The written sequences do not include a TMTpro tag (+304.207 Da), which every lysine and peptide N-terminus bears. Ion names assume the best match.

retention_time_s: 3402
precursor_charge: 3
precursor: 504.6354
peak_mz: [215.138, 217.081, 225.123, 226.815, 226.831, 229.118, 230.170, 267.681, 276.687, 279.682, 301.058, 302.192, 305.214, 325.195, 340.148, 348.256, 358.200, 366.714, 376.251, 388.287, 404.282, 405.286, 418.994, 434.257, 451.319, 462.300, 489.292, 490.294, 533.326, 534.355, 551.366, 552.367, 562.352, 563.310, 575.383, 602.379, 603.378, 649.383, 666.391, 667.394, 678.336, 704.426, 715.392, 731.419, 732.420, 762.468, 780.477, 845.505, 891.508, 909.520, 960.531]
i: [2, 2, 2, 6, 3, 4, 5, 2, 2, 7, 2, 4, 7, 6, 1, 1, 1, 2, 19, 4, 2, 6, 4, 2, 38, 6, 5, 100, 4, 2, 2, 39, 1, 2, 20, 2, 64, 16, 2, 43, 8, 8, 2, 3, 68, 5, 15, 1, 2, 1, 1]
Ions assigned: [(451.319, "y1 +K"), (552.367, "y2 +T"), (276.687, "y2 2+"), (667.394, "y3 +D"), (780.477, "y4 +I"), (909.520, "y5 +E"), (376.251, "b1 +A"), (490.294, "b2 +N"), (603.378, "b3 +I"), (732.420, "b4 +E"), (845.505, "b5 +I"), (960.531, "b6 +D"), (534.355, "y2-H2O"), (267.681, "y2-H2O 2+"), (649.383, "y3-H2O"), (325.195, "y3-H2O 2+"), (762.468, "y4-H2O"), (891.508, "y5-H2O"), (715.392, "b4-NH3"), (348.256, "a1"), (462.300, "a2"), (575.383, "a3"), (704.426, "a4"), (217.081, "internal DT"), (229.118, "internal ID"), (305.214, "tag ion")]
Proposed sequence: ANIEIDTK, 99%
Mods: only the fixed ones | Formula: C54[13C]14H116N12[15N]4O21 | Monoisotopic mass: 1510.8852 Da | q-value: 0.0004 | Taxon: Bdellovibrio bacteriovorus | Order taken from the database: none

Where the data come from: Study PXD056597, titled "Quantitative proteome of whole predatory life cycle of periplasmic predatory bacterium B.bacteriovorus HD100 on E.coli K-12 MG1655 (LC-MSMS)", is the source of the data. Sample species: Bdellovibrio bacteriovorus HD100. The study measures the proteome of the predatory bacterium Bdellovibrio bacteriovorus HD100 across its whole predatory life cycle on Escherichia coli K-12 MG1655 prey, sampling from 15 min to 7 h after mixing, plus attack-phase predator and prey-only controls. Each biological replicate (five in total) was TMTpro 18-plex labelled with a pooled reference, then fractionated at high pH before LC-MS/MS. The sample: strain: HD100 and K-12 MG1655; material: cell pellet; genotype: wild type; medium: Ca/HEPES buffer. Cleaved with trypsin. MS used: Orbitrap Fusion Lumos.